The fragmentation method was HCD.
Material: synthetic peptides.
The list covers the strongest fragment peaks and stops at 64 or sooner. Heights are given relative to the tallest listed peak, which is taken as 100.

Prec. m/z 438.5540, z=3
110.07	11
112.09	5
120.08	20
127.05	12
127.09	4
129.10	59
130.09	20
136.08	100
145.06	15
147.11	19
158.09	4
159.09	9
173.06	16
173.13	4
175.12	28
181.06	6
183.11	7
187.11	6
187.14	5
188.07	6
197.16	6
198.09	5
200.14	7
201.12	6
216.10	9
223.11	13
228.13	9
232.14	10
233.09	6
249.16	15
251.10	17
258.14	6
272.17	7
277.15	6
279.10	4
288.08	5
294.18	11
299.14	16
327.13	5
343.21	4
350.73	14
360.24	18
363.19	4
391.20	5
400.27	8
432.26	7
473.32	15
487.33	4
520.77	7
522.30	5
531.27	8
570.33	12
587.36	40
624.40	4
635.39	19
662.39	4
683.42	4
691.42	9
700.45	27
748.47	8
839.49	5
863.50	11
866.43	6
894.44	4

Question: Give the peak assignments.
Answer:
mz,ion
112.09,imm R-NH3
136.08,imm Y
145.06,a2
158.09,y1-NH3
173.06,b2
175.12,y1
200.14,int. LN-CO
228.13,int. LN
232.14,y2
249.16,int. YL-CO
251.10,int. DY-CO
277.15,int. YL
279.10,int. DY
288.08,b3
294.18,y5(2+)
299.14,int. YY-CO
327.13,int. YY
343.21,y3-NH3
350.73,y6(2+)
360.24,y3
391.20,int. YLN
432.26,y7(2+)
473.32,y4
570.33,y5-NH3
587.36,y5
683.42,y6-NH3
700.45,y6
863.50,y7

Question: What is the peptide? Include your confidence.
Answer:
- DGDYYLNIKGR - 0.99

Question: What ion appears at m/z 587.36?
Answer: That's y5 at m/z 587.36, in other words the last 5 residues (NIKGR), charge 1+.